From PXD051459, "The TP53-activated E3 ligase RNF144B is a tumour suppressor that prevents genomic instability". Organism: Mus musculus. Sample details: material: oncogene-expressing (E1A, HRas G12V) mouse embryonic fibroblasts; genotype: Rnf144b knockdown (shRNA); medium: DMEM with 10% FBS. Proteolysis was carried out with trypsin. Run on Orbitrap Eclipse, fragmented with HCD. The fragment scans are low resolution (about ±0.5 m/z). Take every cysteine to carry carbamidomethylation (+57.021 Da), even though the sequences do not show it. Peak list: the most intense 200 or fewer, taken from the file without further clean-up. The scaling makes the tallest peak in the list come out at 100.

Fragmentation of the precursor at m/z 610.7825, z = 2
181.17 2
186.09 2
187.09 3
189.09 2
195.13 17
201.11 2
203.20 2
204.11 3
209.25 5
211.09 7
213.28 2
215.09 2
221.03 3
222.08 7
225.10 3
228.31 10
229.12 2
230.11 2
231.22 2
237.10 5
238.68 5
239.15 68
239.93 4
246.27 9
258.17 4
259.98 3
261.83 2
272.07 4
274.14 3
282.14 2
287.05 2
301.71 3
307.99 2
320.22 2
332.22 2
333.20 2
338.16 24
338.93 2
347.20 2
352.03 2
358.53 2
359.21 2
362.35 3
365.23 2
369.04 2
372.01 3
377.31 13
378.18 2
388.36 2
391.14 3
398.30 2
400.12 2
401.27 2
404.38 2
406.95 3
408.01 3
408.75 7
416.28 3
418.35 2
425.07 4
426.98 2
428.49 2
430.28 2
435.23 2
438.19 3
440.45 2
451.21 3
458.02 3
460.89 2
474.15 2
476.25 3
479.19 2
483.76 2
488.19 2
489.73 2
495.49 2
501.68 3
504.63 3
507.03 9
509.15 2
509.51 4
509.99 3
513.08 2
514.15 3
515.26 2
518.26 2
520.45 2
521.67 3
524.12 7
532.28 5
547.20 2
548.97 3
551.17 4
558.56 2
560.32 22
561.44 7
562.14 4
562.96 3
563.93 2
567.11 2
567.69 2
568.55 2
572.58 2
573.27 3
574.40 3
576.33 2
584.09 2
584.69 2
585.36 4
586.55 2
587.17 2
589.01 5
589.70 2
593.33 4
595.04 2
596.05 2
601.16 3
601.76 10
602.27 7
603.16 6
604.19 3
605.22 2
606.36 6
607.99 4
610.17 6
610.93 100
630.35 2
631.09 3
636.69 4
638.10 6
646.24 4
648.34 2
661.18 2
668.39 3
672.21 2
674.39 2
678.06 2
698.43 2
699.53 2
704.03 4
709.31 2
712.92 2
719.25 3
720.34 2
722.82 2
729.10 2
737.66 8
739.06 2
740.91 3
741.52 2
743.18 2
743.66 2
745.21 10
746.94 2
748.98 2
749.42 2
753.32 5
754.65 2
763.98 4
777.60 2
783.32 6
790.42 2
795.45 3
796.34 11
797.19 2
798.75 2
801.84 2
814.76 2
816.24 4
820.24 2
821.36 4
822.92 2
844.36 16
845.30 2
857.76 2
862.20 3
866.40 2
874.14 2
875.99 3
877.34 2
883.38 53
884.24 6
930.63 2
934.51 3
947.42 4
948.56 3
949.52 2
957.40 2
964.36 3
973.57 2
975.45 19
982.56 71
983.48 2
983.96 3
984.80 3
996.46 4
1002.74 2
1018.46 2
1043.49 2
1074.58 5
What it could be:
#1 THVSCCVMVK, 99%
Chemical formula: C49H85N15O15S3
Theoretical neutral mass: 1219.5512 Da
Mass error: -0.6 ppm
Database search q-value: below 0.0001
From protein: DNA polymerase alpha catalytic subunit (Pola1, P33609)
Species: Mus musculus
Observed mass: 1219.550 Da
Residues the ladder does not order: V9-K10
Peak annotations: 211.09 a2+ | 222.08 b2-NH3+ | 239.15 b2+ | 246.27 y2+ | 320.22 b3-H2O+ | 338.16 b3+ | 377.31 y3+ | 378.18 y3+ M+1 | 560.32 y9++ | 585.36 b5+ | 601.76 parent-H2O++ | 745.21 b6+ | 796.34 y6+ | 797.19 y6+ M+1 | 844.36 b7+ | 845.30 b7+ M+1 | 883.38 y7+ | 884.24 y7+ M+1 | 957.40 b8-H2O+ | 975.45 b8+ | 982.56 y8+ | 983.48 y8+ M+1